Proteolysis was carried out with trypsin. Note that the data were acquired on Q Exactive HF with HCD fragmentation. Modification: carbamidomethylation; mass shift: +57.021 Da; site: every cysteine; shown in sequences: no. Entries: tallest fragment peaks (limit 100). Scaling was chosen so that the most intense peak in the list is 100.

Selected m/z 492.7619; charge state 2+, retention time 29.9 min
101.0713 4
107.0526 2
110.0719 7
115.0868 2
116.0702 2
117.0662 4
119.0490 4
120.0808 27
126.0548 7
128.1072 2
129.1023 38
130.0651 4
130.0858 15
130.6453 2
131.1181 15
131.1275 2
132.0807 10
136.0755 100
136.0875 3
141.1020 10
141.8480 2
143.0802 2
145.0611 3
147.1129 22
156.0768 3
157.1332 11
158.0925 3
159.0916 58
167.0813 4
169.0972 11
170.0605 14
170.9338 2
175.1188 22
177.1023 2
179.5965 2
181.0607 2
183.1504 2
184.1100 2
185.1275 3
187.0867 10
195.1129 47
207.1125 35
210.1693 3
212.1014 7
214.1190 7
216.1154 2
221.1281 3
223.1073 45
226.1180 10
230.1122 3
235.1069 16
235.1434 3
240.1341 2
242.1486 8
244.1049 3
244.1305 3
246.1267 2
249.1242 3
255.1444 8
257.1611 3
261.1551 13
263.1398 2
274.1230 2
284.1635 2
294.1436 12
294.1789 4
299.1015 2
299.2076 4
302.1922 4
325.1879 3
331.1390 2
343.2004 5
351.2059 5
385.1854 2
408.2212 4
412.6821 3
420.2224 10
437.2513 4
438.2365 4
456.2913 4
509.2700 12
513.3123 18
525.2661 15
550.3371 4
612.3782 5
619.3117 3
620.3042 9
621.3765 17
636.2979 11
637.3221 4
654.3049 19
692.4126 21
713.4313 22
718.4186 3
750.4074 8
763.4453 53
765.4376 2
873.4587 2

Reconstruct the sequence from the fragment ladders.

The precursor is at m/z 492.7619, its charge is 2+, and its neutral mass is 983.509 Da.

Starting from water plus a proton (19.018), the y series reads from the C-terminus:
y1 147.1129: +128.0951 = K
y2 261.1551: +114.0422 = N
y3 408.2212: +147.0661 = F
y4 509.2700: +101.0488 = T
y5 637.3221: +128.0521 = Q
y6 750.4074: +113.0853 = L/I
From the last y ion to the whole peptide (MH+): 234.11 = maybe A + Y, or F + S, or H + P; order not shown

Result: (234.11 Da)LQTFNK, incomplete where a mass is shown. L = Leu or Ile.

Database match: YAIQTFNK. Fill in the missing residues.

YA accounts for the 234.11 gap (calc. 234.100).
Calculated mass 983.508 Da; observed 983.509 Da.

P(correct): 99%
Fragment assignments:
| m/z | ion |
|---|---|
| 101.0713 | imm. Q |
| 120.0808 | imm. F |
| 129.1023 | y1-H2O |
| 130.0858 | y1-NH3 |
| 136.0755 | imm. Y |
| 147.1129 | y1 |
| 207.1125 | a2 |
| 235.1069 | b2 |
| 244.1305 | y2-NH3 |
| 255.1444 | y4++ |
| 261.1551 | y2 |
| 408.2212 | y3 |
| 509.2700 | y4 |
| 619.3117 | y5-H2O |
| 620.3042 | y5-NH3 |
| 637.3221 | y5 |
| 750.4074 | y6 |